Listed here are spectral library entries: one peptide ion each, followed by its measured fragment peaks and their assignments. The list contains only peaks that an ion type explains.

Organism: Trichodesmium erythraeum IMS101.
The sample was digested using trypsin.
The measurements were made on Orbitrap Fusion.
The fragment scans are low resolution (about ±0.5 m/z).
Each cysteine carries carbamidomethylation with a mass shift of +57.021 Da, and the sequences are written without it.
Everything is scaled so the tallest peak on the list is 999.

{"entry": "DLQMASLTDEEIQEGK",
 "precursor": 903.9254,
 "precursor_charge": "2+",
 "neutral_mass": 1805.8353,
 "mz": [201.1, 204.2, 229.1, 315.1, 333.2, 357.1, 358.2, 443.2, 444.2, 445.2, 461.2, 462.2, 488.2, 559.2, 574.3, 575.3, 628.3, 703.4, 832.4, 947.4, 948.4, 1048.5, 1049.5, 1161.5, 1162.5, 1231.5, 1248.5, 1249.6, 1318.6, 1319.6, 1320.5, 1603.7],
 "I": [768, 153, 578, 234, 265, 999, 118, 226, 628, 159, 446, 126, 363, 140, 478, 137, 98, 259, 290, 252, 100, 616, 220, 244, 115, 167, 524, 182, 162, 371, 152, 131],
 "label": ["a2", "y2", "b2", "y3-H2O", "y3", "b3", "b3 13C", "y4-H2O", "y4-NH3", "y4-NH3 13C", "y4", "y4 13C", "b4", "b5", "y5", "y5 13C", "b6-H2O", "y6", "y7", "y8", "y8 13C", "y9", "y9 13C", "y10", "y10 13C", "y11-NH3", "y11", "y11 13C", "a12", "y12", "y12 13C", "b14"]}
Match confidence: 99%